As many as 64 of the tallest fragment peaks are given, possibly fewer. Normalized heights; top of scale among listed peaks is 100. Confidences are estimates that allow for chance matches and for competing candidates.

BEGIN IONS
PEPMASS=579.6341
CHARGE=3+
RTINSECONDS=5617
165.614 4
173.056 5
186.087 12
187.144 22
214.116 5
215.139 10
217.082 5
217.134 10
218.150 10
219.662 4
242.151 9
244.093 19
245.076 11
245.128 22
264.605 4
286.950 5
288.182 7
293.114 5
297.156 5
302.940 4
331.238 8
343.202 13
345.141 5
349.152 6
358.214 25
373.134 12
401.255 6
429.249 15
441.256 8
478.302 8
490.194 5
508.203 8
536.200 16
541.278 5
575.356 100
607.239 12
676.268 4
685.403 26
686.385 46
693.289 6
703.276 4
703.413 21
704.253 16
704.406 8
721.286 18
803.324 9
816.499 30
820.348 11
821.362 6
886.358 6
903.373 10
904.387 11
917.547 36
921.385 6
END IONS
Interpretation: AGDEYANVTIQPFLAK - 99%
Explained intensity: 80% | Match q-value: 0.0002 | Taxon: Ramazzottius varieornatus | Residues whose order the peaks leave open: A1-D3, A15-K16
Labelled peaks: y5 at 575.356, y6-NH3 at 686.385, y8 at 917.547, y7 at 816.499, internal PFL at 358.214, internal PF at 245.128, internal TI-CO at 187.144, y6 at 703.413, b3 at 244.093, b7 at 721.286, b7-NH3 at 704.253, b5 at 536.200, internal PFLA at 429.249, b4 at 373.134, internal AN at 186.087, b6 at 607.239, internal DE at 245.076, b8 at 820.348, y2 at 218.150, internal PF-CO at 217.134, internal TI at 215.139, internal IQ at 242.151, b8-NH3 at 803.324, y4 at 478.302, y3 at 331.238, a5 at 508.203, y5 2+ at 288.182, a7 at 693.289, internal YAN at 349.152, b9 at 921.385, a4 at 345.141, internal EY at 293.114, internal GD at 173.056, internal DE-CO at 217.082, b7-H2O at 703.276

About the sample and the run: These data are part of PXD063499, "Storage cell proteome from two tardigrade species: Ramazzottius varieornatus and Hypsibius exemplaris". Species listed for the study: Ramazzottius varieornatus and Hypsibius exemplaris. Digestion: trypsin. The mass spectrometer used was Orbitrap Exploris 480, with HCD as the fragmentation method.